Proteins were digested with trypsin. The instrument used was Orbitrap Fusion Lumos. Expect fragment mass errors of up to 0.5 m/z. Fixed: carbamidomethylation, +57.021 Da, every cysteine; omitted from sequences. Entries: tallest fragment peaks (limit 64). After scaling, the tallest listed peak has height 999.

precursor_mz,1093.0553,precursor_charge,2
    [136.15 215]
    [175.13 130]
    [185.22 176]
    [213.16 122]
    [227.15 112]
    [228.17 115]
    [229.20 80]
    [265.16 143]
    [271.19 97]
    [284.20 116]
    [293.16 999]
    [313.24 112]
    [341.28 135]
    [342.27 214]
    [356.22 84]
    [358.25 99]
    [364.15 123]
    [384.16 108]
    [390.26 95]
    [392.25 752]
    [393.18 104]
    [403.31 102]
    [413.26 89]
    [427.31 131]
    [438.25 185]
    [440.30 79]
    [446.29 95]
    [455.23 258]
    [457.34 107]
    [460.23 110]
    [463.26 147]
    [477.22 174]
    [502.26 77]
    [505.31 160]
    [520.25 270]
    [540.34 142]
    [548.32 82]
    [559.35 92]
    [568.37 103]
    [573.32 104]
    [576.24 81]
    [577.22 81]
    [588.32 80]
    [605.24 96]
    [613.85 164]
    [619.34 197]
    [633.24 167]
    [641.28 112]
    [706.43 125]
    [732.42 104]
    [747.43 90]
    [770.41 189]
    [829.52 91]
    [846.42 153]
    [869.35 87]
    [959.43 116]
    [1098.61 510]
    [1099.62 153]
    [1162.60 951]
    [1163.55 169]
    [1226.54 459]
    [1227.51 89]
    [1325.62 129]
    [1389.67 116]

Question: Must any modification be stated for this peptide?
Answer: Affirmative: oxidation on M11 and oxidation on M17.

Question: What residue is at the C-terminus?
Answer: R, arginine.

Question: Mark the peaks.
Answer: 175.13 is y1; 540.34 is y4; 641.28 is y5; 770.41 is y6; 869.35 is y7; 1226.54 is y10; 613.85 is y10²⁺; 293.16 is b2; 392.25 is b3; 505.31 is b4; 576.24 is b5; 633.24 is b6; 732.42 is b7; 846.42 is b8; 959.43 is b9; 228.17 is y2-H2O; 829.52 is b8-NH3; 265.16 is a2; 364.15 is a3; 477.22 is a4; 548.32 is a5; 1227.51 is y10 isotope

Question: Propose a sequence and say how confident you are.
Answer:
1. YEVIAGVNIPM[Oxidation]LVETFM[Oxidation]AR (confident)

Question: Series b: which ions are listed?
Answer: b2, b3, b4, b5, b6, b7, b8 and b9.

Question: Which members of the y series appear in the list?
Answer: y1, y4, y5, y6, y7 and y10.

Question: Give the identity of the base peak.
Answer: Ion: b2. m/z: 293.16. Corresponds to the first 2 residues (YE), charge 1+.

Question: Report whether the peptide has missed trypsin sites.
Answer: None.